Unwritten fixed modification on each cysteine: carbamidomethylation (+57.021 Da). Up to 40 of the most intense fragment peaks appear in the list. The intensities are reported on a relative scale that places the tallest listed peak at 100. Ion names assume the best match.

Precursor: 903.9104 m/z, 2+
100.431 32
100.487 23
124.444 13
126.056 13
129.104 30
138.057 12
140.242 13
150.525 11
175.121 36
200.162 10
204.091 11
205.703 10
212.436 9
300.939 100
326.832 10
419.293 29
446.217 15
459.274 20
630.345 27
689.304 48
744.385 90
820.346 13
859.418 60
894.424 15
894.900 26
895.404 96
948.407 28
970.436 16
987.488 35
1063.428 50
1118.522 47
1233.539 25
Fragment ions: y1 +R at 175.121, y4 +GQV at 459.274, y6 +GN at 630.345, y7 +N at 744.385, y8 +N(deam) at 859.418, y9 +Q at 987.488, y10 +M at 1118.522, y11 +D at 1233.539, b4 at 446.217, b6 +QD at 689.304, b7 +M at 820.346, b8 +Q at 948.407, b9 +N(deam) at 1063.428, y9-NH3 at 970.436, parent-H2O(2+) at 894.900, parent-NH3(2+) at 895.404
What it could be:
* KGEMQDMQN(deam)NGNGQVR | 80%
* KGEMQDMQNN(deam)GNGQVR | 10%
Measured neutral mass: 1805.806 Da

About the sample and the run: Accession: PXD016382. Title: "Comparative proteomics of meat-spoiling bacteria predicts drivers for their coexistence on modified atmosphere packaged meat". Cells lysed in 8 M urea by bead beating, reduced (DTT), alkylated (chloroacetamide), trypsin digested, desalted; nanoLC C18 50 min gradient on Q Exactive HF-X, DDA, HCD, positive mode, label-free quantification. Sample conditions: material: bacterial cells; medium: meat simulation medium; time: exponential growth phase. enzyme=trypsin. Setup: Q Exactive HF-X, HCD.